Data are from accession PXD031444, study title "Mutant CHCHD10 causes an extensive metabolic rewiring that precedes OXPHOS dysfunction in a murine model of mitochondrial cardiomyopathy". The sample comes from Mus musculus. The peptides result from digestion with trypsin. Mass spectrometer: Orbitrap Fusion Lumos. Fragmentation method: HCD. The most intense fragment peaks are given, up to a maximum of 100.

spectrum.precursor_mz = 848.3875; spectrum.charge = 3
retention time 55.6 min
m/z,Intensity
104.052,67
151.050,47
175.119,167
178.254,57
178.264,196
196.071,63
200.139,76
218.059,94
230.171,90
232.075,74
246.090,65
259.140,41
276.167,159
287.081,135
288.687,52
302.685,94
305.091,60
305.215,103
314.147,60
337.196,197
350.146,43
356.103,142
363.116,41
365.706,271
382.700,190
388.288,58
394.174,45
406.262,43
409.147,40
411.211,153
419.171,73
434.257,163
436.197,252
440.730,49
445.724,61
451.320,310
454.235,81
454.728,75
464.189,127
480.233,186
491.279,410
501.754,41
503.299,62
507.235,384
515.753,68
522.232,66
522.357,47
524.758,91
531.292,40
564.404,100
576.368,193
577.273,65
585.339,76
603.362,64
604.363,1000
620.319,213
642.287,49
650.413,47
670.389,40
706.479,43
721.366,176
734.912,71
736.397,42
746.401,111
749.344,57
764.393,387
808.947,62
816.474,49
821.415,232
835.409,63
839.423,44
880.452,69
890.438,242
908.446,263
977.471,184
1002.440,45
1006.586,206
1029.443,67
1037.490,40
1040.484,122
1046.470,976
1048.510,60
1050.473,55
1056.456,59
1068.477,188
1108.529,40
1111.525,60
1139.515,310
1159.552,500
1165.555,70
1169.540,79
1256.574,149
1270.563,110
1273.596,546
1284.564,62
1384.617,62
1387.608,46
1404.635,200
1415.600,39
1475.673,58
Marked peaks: [(104.052, "imm. M"), (175.119, "y1"), (218.059, "int C[+57.0215]G"), (232.075, "int C[+57.0215]A"), (246.090, "int MN"), (259.140, "y2-NH3"), (276.167, "y2"), (287.081, "int C[+57.0215]GS-H2O"), (305.091, "int C[+57.0215]GS"), (305.215, "whole tag"), (363.116, "int C[+57.0215]AM"), (406.262, "a1"), (419.171, "y3-NH3"), (434.257, "b1"), (436.197, "y3"), (491.279, "b2"), (507.235, "y4"), (576.368, "a3"), (604.363, "b3"), (620.319, "y5"), (721.366, "y6"), (736.397, "a4"), (764.393, "b4"), (821.415, "b5"), (835.409, "y7"), (880.452, "a6"), (890.438, "b6-H2O"), (908.446, "b6"), (1029.443, "y10-NH3"), (1040.484, "a7"), (1046.470, "y10"), (1050.473, "b7-H2O"), (1068.477, "b7"), (1111.525, "a8"), (1139.515, "b8"), (1159.552, "y11"), (1256.574, "y12-NH3"), (1270.563, "b9"), (1273.596, "y12"), (1387.608, "y13-NH3"), (1404.635, "y13"), (1475.673, "y14")]
Sequence: [+304.2071]-EGIC[+57.0215]GSC[+57.0215]AMNIN[-17.0265]GGNTLAC[+57.0215]TR
Assignment confidence: 65%
Other possibilities: [+304.2071]-EGIC[+57.0215]GSC[+57.0215]AMNINGGN[-17.0265]TLAC[+57.0215]TR, probability 5%
Precursor neutral mass: 2542.141 Da